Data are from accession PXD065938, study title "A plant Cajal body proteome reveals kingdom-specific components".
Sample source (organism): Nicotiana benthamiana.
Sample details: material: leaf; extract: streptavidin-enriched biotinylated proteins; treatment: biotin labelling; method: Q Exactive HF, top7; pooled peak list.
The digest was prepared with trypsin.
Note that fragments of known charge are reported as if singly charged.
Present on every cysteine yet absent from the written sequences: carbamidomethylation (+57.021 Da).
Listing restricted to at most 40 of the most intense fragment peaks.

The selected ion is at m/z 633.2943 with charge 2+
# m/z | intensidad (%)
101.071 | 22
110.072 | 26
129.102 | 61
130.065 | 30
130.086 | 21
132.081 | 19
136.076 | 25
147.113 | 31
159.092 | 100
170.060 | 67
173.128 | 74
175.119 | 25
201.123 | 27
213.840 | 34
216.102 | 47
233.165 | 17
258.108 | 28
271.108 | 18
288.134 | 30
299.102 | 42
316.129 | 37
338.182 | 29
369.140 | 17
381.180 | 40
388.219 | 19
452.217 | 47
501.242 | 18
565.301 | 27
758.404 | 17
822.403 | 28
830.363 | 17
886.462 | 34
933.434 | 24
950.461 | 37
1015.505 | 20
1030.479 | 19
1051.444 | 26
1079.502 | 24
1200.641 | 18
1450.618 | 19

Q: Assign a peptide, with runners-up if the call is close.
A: WEQEQIASM(ox)K
Est. probability: 99%

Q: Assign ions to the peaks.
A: imm(Q) (101.07) | y1-H2O (129.10) | y1-NH3 (130.09) | y1 (147.11) | imm(W) (159.09) | a2 (288.13) | b2 (316.13) | y6-H2O++ (338.18) | y3 (381.18) | y4-CH4SO (388.22) | y4 (452.22) | y5 (565.30) | y7-CH4SO (758.40) | y7 (822.40) | y8-CH4SO (886.46) | y8-NH3 (933.43) | y8 (950.46) | y9-CH4SO (1015.51) | y9 (1079.50)